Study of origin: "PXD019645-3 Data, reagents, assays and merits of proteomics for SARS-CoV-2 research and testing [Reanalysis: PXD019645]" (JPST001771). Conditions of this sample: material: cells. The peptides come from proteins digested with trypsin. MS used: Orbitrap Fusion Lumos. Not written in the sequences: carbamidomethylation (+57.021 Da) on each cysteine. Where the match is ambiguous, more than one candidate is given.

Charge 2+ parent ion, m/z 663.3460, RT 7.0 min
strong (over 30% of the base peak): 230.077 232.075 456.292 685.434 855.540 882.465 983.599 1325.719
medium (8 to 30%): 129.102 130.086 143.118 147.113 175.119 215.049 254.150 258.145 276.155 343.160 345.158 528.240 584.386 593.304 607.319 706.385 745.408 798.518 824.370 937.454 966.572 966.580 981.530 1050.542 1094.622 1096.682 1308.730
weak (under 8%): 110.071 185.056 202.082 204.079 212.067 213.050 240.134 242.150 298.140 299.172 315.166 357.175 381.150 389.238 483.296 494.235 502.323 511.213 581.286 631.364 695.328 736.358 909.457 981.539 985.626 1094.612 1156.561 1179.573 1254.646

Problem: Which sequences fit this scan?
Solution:
* ACLVHNELLEK, very high

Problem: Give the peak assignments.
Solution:
110.071  Imm-H
129.102  y1-H2O+
130.086  y1-NH3+
147.113  y1+
204.079  a2+
232.075  b2+
258.145  y2-H2O+
276.155  y2+
345.158  b3+
357.175  int(NEL)
381.150  int(HNE)
389.238  y3+
494.235  int(HNEL)
502.323  y4+
581.286  b5+
631.364  y5+
695.328  b6+
745.408  y6+
824.370  b7+
882.465  y7+
909.457  a8+
937.454  b8+
981.539  y8+
1050.542  b9+
1094.622  y9+
1179.573  b10+
1254.646  y10+

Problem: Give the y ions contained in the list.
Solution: y1, y2, y3, y4, y5, y6, y7, y8, y9 and y10.